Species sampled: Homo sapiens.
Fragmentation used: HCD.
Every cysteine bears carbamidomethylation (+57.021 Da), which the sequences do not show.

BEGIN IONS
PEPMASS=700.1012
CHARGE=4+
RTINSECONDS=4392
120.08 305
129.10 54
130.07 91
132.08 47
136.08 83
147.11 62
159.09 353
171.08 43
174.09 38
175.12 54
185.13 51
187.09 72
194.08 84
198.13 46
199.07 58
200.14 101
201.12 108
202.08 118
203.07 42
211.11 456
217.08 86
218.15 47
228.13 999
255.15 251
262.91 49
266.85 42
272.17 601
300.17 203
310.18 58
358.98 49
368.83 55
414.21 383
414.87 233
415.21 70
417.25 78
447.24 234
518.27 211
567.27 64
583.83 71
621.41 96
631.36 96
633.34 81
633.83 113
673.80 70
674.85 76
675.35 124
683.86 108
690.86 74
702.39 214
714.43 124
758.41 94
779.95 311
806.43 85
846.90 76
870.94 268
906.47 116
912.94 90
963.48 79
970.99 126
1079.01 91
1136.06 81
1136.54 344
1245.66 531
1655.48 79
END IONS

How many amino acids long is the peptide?
24 residues.

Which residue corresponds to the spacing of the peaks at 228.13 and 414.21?
Between the peaks lies a gap of 186.08, matching tryptophan (W), for which the residue mass is 186.08.

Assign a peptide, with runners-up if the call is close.
VQWLNSEEAMNLHPVEFAALAHYK (confidence 99%)

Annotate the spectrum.
120.08 → imm F
129.10 → y1-H2O
136.08 → imm Y
147.11 → y1
159.09 → imm W
174.09 → int(NS-CO)
185.13 → int(AL)
199.07 → int(SE-H2O)
200.14 → a2
202.08 → int(NS)
211.11 → b2-NH3
217.08 → int(SE)
228.13 → b2
272.17 → int(WL-CO)
300.17 → int(WL)
310.18 → y2
414.21 → b3
447.24 → y3
518.27 → y4
631.36 → y5
702.39 → y6
870.94 → y15++
906.47 → y16++
970.99 → y17++
1079.01 → y19++
1136.06 → y20++
1245.66 → y11